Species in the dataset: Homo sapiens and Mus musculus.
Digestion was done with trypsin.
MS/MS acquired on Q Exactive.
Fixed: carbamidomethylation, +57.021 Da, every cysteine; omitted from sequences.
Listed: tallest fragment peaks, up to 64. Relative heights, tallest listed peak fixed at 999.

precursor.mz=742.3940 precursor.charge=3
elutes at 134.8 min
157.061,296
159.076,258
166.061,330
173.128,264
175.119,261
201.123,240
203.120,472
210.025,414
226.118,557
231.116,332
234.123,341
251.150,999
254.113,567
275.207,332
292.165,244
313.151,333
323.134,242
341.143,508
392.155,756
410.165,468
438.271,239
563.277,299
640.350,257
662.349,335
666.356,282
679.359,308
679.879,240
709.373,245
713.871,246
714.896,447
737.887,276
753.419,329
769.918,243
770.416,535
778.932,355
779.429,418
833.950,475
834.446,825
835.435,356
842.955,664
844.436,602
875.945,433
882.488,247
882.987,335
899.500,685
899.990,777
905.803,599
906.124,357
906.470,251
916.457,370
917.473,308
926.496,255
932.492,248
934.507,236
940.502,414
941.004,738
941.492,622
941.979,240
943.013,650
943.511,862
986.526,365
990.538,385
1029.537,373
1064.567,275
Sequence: (pyro)-QAASSLQQASLKLFEMAYKK (99%)
Mods: cyclisation to pyroglutamate on the N-terminus | Monoisotopic mass: 2224.1562 Da | Precursor error: +1.8 ppm | Cleavages seen: 11 of 19 | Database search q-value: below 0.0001
Annotation: [(943.51, "y16++ iso1"), (834.45, "y14-NH3++"), (899.50, "y15++"), (842.96, "y14++"), (943.01, "y16++"), (254.11, "b3"), (226.12, "a3"), (770.42, "y13-NH3++"), (341.14, "b4"), (833.95, "y14-H2O++"), (410.17, "b5-H2O"), (714.90, "y12++"), (779.43, "y13++ iso1"), (1029.54, "y8"), (916.46, "y7"), (986.53, "y17++"), (778.93, "y13++"), (313.15, "a4"), (275.21, "y2"), (640.35, "y5"), (769.92, "y13-H2O++"), (323.13, "b4-H2O"), (438.27, "y3"), (934.51, "y16-NH3++")]